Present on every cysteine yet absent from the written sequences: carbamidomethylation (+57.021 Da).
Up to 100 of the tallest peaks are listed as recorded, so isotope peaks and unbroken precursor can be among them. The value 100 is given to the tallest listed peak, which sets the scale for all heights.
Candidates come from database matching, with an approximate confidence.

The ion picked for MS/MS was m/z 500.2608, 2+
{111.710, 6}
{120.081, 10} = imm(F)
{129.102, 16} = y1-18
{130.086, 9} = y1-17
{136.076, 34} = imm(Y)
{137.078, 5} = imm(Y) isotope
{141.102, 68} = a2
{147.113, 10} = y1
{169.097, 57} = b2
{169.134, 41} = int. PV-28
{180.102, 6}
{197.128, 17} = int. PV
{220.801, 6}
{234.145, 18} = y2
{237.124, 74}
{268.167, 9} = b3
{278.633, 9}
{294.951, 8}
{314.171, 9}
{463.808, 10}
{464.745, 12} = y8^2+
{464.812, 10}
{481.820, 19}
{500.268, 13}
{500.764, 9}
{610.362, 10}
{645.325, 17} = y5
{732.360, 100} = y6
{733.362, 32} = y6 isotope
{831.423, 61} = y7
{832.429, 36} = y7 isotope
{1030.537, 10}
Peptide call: APVSYTFSK [almost certain, 99%]
Mods: none
Monoisotopic mass: 998.5073 Da
Bond coverage: 6 of 8
From protein: Cingulin-like protein 1 (CGNL1, Q0VF96)
Species: Homo sapiens
Precursor neutral mass: 998.507 Da
Order taken from the database: Y5-F7

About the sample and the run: Species of origin: Homo sapiens. Method used for fragmentation: HCD.